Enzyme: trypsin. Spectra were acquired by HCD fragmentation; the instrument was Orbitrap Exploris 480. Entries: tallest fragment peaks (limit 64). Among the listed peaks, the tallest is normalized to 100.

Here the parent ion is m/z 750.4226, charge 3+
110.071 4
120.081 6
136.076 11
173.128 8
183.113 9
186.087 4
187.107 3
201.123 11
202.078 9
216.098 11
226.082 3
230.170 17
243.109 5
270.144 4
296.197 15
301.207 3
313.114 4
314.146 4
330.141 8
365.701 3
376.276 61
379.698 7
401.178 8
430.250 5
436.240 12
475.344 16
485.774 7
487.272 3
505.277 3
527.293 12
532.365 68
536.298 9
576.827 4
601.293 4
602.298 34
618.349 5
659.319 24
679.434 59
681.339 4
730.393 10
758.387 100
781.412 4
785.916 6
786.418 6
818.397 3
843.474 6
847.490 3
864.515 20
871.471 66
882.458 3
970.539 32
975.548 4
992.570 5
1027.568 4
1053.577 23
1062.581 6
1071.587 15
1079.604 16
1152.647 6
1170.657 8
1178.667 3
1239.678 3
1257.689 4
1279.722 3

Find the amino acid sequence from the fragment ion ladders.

Given a precursor m/z of 750.4226 and a charge of 3+, the neutral mass equals 2248.246 Da.

Beginning at water plus a proton (19.018), read the y ions from the C-terminus:
y1 376.276: +357.258 = K(+229.16)
y2 475.344: +99.068 = V
y3 532.365: +57.021 = G
y4 679.434: +147.069 = F
y6 864.515: +185.081 = possibly A + N, or G + Q
y7 992.570: +128.055 = Q
y8 1079.604: +87.034 = S
y9 1178.667: +99.063 = V
y10 1279.722: +101.055 = T
From the last y ion up to MH+: 969.53 = an unresolved gap

The b ladder begins at 1.007 (a proton) and is read from the N-terminus:
b1 301.207: +300.200 = A with the terminal +229.16
b2 430.250: +129.043 = E
b3 487.272: +57.022 = G
b4 602.298: +115.026 = maybe D
b5 659.319: +57.021 = G
b6 758.387: +99.068 = V
b7 871.471: +113.084 = L/I
b8 970.539: +99.068 = V
b9 1071.587: +101.048 = T
b10 1170.657: +99.070 = V
b11 1257.689: +87.032 = S

From these steps alone: (tmt)-AEG<gap 115.026>GVLVTVSQ<gap 185.081>FGVK(tmt). I and L are not distinguished.

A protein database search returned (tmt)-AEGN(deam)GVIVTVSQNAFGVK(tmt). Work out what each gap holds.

N(deam) accounts for the 115.026 gap (calc. 115.027).
NA accounts for the 185.081 gap (calc. 185.080).
Calculated mass 2248.247 Da; observed 2248.246 Da.

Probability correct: 0.99
Fragment assignments:
m/z 758.387: b6
m/z 532.365: y3
m/z 871.471: b7
m/z 376.276: y1
m/z 679.434: y4
m/z 602.298: b4
m/z 970.539: b8
m/z 659.319: b5
m/z 1053.577: b9-H2O
m/z 864.515: y6
m/z 230.170: cleaved tag
m/z 1079.604: y8
m/z 475.344: y2
m/z 1071.587: b9
m/z 216.098: internal SQ
m/z 201.123: internal VT
m/z 730.393: a6
m/z 183.113: internal VT-H2O
m/z 173.128: internal VT-CO
m/z 1170.657: b10
m/z 401.178: internal SQNA
m/z 330.141: internal SQN
m/z 843.474: a7
m/z 120.081: Imm-F
m/z 1152.647: b10-H2O
m/z 1062.581: y8-NH3
m/z 992.570: y7
m/z 430.250: b2
m/z 243.109: internal QN
m/z 975.548: y7-NH3
m/z 314.146: internal QNA
m/z 1257.689: b11
m/z 186.087: internal NA
m/z 847.490: y6-NH3
m/z 301.207: b1
m/z 487.272: b3
m/z 1239.678: b11-H2O
m/z 1178.667: y9
m/z 1279.722: y10
m/z 187.107: internal VS